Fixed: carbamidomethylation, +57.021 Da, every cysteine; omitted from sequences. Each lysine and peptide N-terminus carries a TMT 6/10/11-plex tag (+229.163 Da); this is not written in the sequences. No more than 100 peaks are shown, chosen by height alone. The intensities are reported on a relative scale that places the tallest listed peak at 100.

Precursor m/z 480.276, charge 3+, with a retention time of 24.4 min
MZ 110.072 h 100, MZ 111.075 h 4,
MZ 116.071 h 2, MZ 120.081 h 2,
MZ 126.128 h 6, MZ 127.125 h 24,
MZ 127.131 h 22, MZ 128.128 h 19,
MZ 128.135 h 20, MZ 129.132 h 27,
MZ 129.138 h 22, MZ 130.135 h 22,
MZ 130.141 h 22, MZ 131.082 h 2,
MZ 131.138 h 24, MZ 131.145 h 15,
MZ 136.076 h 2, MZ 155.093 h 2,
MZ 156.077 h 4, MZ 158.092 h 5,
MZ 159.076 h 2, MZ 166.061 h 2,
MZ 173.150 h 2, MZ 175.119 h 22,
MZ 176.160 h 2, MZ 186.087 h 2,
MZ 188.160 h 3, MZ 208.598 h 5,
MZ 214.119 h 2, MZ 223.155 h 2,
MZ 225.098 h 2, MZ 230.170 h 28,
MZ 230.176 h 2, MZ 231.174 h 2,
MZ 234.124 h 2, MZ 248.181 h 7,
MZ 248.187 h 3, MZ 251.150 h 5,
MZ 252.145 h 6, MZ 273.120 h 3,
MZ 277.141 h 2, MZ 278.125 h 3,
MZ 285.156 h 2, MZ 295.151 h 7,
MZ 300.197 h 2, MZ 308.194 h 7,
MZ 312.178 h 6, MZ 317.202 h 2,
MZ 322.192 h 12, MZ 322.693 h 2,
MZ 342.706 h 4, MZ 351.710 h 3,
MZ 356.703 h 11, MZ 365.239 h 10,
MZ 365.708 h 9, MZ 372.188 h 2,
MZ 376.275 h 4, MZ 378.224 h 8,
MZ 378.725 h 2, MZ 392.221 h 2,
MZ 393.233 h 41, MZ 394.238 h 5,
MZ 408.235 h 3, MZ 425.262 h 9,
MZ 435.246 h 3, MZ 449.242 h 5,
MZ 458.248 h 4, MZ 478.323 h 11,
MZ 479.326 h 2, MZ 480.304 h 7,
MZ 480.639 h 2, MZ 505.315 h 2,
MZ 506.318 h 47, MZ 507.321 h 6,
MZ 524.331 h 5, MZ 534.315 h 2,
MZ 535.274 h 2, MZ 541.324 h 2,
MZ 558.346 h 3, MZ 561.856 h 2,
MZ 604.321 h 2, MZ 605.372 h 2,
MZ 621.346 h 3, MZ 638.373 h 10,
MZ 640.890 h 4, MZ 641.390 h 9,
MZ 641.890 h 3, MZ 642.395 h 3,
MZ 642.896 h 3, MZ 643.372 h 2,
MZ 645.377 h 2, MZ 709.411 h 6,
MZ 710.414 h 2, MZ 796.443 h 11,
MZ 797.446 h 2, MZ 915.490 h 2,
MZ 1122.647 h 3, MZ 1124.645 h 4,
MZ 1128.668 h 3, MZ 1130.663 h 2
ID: YIHSANVLHR
Match confidence: very strong
Next best: nothing close
Modifications: only the fixed ones; Molecular formula: C62[13C]4H104N19[15N]O16; Monoisotopic mass: 1437.8044 Da; Intensity explained: 82%; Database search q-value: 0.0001; Measured neutral mass: 1437.806 Da; Order taken from the database: none
Labelled peaks: imm H (110.072) | b2 (506.318) | b1 (393.233) | intact tag (230.170) | reporter ion (129.132) | reporter ion (127.125) | reporter ion (131.138) | reporter ion (129.138) | reporter ion (130.141) | reporter ion (130.135) | reporter ion (127.131) | y1 (175.119) | reporter ion (128.135) | reporter ion (128.128) | reporter ion (131.145) | b3++ (322.192) | a2 (478.323) | y7 (796.443) | b4-H2O++ (356.703) | y5 (638.373) | a1 (365.239) | b4++ (365.708) | y3 (425.262) | y2-NH3 (295.151) | b2 13C (507.321) | reporter ion (126.128) | y6 (709.411) | y2 (312.178) | b6-H2O++ (449.242) | int(IH) (251.150) | y1-NH3 (158.092) | y4 (524.331) | b1 13C (394.238) | b6++ (458.248) | imm H 13C (111.075) | y5-NH3 (621.346) | int(SAN) (273.120) | y3-NH3 (408.235) | int(AN) (186.087) | int(SA-CO) (131.082) | b3 (643.372) | int(SA) (159.076) | b5-H2O++ (392.221) | b3++ 13C (322.693) | int(NV) (214.119) | y7 13C (797.446) | imm Y (136.076) | int(IH-CO) (223.155) | b6 (915.490) | int(SANV) (372.188) | int(HS) (225.098) | y6 13C (710.414) | intact tag 13C (231.174) | a2 13C (479.326) | int(ANV) (285.156)

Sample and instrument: Sample organism: Homo sapiens. Sample conditions: run type: fraction series; material: cells; fraction: 8. The digest was prepared with trypsin. Peptides were fragmented with HCD and the spectra were recorded on Q Exactive HF.